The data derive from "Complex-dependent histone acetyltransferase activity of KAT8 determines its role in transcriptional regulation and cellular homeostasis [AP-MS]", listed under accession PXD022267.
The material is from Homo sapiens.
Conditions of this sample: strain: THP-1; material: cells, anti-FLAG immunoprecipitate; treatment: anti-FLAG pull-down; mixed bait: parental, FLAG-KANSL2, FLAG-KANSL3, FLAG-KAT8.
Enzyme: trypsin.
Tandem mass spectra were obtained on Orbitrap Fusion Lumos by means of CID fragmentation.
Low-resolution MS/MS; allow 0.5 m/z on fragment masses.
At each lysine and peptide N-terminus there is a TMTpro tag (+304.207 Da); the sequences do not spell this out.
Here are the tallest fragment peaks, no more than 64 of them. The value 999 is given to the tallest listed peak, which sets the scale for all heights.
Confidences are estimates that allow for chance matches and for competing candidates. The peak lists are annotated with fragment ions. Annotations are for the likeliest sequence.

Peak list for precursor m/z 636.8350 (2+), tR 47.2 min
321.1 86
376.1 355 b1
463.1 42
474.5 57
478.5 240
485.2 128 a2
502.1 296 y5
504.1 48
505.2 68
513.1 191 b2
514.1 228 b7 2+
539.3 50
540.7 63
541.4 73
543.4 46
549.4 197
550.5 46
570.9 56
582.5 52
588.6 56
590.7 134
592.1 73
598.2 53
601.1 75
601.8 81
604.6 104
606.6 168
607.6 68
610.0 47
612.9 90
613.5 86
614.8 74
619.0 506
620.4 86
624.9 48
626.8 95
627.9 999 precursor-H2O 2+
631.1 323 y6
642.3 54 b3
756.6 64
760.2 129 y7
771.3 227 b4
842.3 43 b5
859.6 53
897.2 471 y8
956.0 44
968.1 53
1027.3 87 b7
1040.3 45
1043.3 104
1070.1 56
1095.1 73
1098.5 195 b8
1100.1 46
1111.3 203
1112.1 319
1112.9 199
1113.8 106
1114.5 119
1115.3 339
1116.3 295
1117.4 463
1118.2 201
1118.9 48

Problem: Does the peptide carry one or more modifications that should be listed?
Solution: No, nothing to report.

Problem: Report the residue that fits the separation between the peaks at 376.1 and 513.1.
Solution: Gap of 137.0 observed, consistent with residue mass 137.1 for histidine (H).

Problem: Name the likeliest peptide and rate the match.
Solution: AHEEANAAR (0.99)

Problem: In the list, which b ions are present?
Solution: b1, b2, b3, b4, b5, b7 and b8.

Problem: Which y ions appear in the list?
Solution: y5, y6, y7 and y8.